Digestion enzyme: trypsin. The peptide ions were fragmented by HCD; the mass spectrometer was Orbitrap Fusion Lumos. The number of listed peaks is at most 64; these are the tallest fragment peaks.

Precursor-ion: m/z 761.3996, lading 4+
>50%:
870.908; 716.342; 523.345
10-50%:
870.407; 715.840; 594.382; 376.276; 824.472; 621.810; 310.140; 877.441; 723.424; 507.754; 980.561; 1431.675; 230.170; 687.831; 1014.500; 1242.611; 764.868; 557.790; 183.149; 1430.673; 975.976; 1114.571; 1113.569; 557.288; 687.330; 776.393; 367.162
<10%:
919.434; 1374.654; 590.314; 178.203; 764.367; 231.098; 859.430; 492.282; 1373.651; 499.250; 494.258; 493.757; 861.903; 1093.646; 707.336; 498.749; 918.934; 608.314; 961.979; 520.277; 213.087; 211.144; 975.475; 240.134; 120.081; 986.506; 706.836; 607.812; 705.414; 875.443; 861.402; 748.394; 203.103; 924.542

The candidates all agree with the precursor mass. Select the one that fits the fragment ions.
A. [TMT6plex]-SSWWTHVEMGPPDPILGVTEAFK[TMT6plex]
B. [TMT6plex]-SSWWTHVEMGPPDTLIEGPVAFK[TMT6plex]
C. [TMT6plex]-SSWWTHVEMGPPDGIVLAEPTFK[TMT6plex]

Selected: A, [TMT6plex]-SSWWTHVEMGPPDPILGVTEAFK[TMT6plex]. For the b and y ions, the match counts are 24 for A, 18 for B and 17 for C.

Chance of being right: 0.99
Peak assignments: {"120.08": "immonium F", "183.15": "int(PI-CO)", "203.10": "int(TE-CO)", "211.14": "int(PI)", "213.09": "int(PD)", "230.17": "tag ion", "231.10": "int(TE)", "310.14": "int(PPD)", "367.16": "int(GPPD)", "376.28": "y1", "498.75": "b6-H2O²⁺", "499.25": "b6-H2O²⁺+i", "507.75": "b6²⁺", "520.28": "int(PPDPI)", "523.35": "y2", "557.29": "b7²⁺", "557.79": "b7²⁺+i", "590.31": "b3", "594.38": "y3", "621.81": "b8²⁺", "687.33": "b9²⁺", "687.83": "b9²⁺+i", "705.41": "y4-H2O", "706.84": "b10-H2O²⁺", "707.34": "b10-H2O²⁺+i", "715.84": "b10²⁺", "716.34": "b10²⁺+i", "723.42": "y4", "748.39": "a4", "764.37": "b11²⁺", "776.39": "b4", "824.47": "y5", "859.43": "b5-H2O", "861.40": "b13-H2O²⁺", "861.90": "b13-H2O²⁺+i", "870.41": "b13²⁺", "877.44": "b5", "918.93": "b14²⁺", "919.43": "b14²⁺+i", "975.48": "b15²⁺", "980.56": "y7", "986.51": "a6", "1014.50": "b6", "1093.65": "y8", "1113.57": "b7", "1114.57": "b7+i", "1242.61": "b8", "1373.65": "b9", "1374.65": "b9+i", "1430.67": "b10", "1431.68": "b10+i"}